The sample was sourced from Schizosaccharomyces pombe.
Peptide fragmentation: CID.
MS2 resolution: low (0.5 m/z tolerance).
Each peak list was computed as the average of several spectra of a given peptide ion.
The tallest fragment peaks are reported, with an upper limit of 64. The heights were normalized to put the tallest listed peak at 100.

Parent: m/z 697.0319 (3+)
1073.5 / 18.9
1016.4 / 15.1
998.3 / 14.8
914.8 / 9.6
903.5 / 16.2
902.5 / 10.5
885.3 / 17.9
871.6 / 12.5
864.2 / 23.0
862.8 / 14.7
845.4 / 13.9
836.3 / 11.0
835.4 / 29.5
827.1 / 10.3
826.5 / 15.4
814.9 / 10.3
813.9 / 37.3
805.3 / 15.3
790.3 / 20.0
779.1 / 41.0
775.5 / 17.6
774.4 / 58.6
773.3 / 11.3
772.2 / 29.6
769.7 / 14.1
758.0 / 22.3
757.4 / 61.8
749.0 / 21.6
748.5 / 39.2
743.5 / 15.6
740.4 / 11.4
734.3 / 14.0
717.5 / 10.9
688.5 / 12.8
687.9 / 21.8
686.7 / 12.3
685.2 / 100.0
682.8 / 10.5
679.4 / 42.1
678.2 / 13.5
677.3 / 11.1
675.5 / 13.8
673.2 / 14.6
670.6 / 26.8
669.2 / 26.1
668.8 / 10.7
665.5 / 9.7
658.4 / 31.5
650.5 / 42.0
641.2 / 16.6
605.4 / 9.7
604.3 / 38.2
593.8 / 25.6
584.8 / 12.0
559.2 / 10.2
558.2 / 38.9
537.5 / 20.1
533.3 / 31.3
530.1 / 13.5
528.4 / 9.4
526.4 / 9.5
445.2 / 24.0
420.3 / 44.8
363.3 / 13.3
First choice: EFADIDVLINNAGLALGTDK (almost certain, 99%)
Mods: none
Formula: C92H149N23O32
Protein match: NADP-dependent 3-hydroxy acid dehydrogenase (SPAC521.03, Q9P7B4)
Location: 82-101
Protein's organism: Schizosaccharomyces pombe
Order taken from the database: E1-A3, D6-V7, T18-K20
Ions assigned:
- 363.3: y3
- 420.3: y4
- 533.3: y5
- 537.5: y11^2
- 558.2: b5-H2O
- 559.2: b5-H2O iso1
- 593.8: y12^2
- 604.3: y6
- 605.4: y6 iso1
- 650.5: y13^2
- 658.4: b12^2
- 717.5: y7
- 743.5: b14^2
- 757.4: y15^2
- 774.4: y8
- 775.5: y8 iso1
- 779.1: b15^2
- 790.3: b7
- 813.9: y16^2
- 835.4: b16^2
- 845.4: y9
- 864.2: b17^2
- 871.6: y17^2
- 903.5: b8
- 1073.5: y11